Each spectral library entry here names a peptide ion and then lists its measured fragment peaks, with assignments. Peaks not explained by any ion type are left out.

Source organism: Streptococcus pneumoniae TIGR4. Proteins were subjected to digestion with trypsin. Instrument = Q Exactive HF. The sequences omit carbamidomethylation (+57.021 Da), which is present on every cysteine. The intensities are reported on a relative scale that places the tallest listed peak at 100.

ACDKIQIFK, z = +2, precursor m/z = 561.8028
86.097 50 imm L/I
101.072 26 imm Q
120.081 73 imm F
130.086 47 y1-NH3
147.113 100 y1
232.074 22 b2
294.182 37 y2
526.282 16 y8^2
535.320 12 y4
588.281 13 b5
716.336 15 b6
Conf.: very high, 98%

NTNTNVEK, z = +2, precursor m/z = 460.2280
72.081 16 imm V
74.061 21 imm T
87.056 39 a1
102.055 11 imm E
130.088 44 y1-NH3
147.113 100 y1
188.103 35 a2
216.097 42 b2
258.147 40 y2-H2O
276.156 30 y2
315.168 6 internal-TNV
375.224 13 y3
429.210 12 internal-NTNV
489.270 12 y4
590.313 14 y5
704.363 7 y6
Conf.: very high, 99%